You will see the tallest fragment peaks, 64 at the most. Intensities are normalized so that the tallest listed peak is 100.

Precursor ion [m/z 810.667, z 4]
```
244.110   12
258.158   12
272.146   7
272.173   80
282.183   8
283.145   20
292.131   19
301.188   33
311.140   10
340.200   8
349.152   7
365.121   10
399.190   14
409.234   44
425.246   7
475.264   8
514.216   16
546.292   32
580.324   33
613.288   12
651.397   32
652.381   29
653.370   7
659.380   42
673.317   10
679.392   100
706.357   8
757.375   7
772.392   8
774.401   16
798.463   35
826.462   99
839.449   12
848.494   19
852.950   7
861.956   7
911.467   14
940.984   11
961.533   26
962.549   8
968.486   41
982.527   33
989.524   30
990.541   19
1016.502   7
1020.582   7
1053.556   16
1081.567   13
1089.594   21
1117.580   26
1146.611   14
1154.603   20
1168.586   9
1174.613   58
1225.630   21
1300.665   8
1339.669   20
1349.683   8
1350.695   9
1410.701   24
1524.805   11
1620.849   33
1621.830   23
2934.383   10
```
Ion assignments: {"internal GW": 244.110, "b2": 258.158, "y2": 272.173, "internal PIA": 282.183, "internal FY-CO": 283.145, "internal YQ": 292.131, "internal FY": 311.140, "b7++": 340.200, "internal YQG": 349.152, "y3": 409.234, "y4": 546.292, "b6": 580.324, "a7": 651.397, "y5": 659.380, "b7": 679.392, "y6-NH3": 757.375, "y6": 774.401, "a8": 798.463, "b8": 826.462, "y16-NH3++": 852.950, "y7": 911.467, "a9": 961.533, "y8": 968.486, "b9": 989.524, "y9": 1081.567, "a10": 1089.594, "b10": 1117.580, "a11": 1146.611, "y10": 1168.586, "b11": 1174.613, "y11": 1225.630, "y12": 1339.669, "y13": 1410.701, "y15": 1620.849}
Sequence: RTPPAGVFYQGWSATPIANGSLGHDIHHPR
Reliability: 0.99
Modifications: none | Chemical formula: C146H215N45O40 | Calculated monoisotopic mass: 3238.6173 Da | Explained intensity: 71% | Bonds covered: 20 of 29 | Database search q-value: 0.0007 | Observed mass: 3238.639 Da | Order not fixed by the main ion series: R1-T2, P3-G6, W12-T15, P16-I17, P29-R30

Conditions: Protease for the digest: trypsin. The peptide ions were fragmented by HCD; the mass spectrometer was Q Exactive.